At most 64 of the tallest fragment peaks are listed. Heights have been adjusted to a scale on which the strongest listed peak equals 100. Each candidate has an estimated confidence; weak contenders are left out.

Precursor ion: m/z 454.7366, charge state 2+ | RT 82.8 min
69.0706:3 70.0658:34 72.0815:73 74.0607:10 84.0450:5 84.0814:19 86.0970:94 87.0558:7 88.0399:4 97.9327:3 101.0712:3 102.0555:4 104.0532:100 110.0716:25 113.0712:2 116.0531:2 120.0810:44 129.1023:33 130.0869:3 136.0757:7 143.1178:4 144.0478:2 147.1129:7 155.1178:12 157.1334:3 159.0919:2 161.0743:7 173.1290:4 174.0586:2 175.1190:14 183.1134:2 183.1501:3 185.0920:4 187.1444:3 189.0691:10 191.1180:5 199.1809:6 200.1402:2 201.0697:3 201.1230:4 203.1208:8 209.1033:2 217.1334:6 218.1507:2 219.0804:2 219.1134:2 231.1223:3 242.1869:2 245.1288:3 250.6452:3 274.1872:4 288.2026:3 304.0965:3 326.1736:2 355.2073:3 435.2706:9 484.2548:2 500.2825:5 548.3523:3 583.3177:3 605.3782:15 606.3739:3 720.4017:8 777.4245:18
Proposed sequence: MGDGLFLR (almost certain)
Mods: none | Error: +0.1 ppm | Backbone bonds with an ion: 7 of 7 | From protein: Isocitrate dehydrogenase [NAD] subunit, mitochondrial (NEMVEDRAFT_v1g245762, A7SJV9) | Location: 229-236 | Measured neutral mass: 907.459 Da
Identified fragments:
69.0706 3 unknown
70.0658 34 unknown
72.0815 73 unknown
74.0607 10 unknown
84.0450 5 unknown
84.0814 19 unknown
86.0970 94 Imm-L/I
87.0558 7 unknown
88.0399 4 Imm-D
97.9327 3 unknown
101.0712 3 unknown
102.0555 4 unknown
104.0532 100 Imm-M
110.0716 25 unknown
113.0712 2 unknown
116.0531 2 unknown
120.0810 44 Imm-F
129.1023 33 unknown
130.0869 3 unknown
136.0757 7 unknown
143.1178 4 unknown
144.0478 2 unknown
147.1129 7 unknown
155.1178 12 unknown
157.1334 3 unknown
159.0919 2 unknown
161.0743 7 a2
173.1290 4 unknown
174.0586 2 unknown
175.1190 14 y1
183.1134 2 unknown
183.1501 3 unknown
185.0920 4 unknown
187.1444 3 unknown
189.0691 10 b2
191.1180 5 unknown
199.1809 6 unknown
200.1402 2 unknown
201.0697 3 unknown
201.1230 4 unknown
203.1208 8 unknown
209.1033 2 unknown
217.1334 6 unknown
218.1507 2 unknown
219.0804 2 unknown
219.1134 2 unknown
231.1223 3 unknown
242.1869 2 unknown
245.1288 3 unknown
250.6452 3 unknown
274.1872 4 unknown
288.2026 3 y2
304.0965 3 b3
326.1736 2 unknown
355.2073 3 unknown
435.2706 9 y3
484.2548 2 unknown
500.2825 5 unknown
548.3523 3 y4
583.3177 3 unknown
605.3782 15 y5
606.3739 3 unknown
720.4017 8 y6
777.4245 18 y7

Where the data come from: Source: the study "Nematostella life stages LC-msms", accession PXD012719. This sample is of Nematostella vectensis origin. The digestion used trypsin. Instrument used: Q Exactive. Fragmentation used: HCD.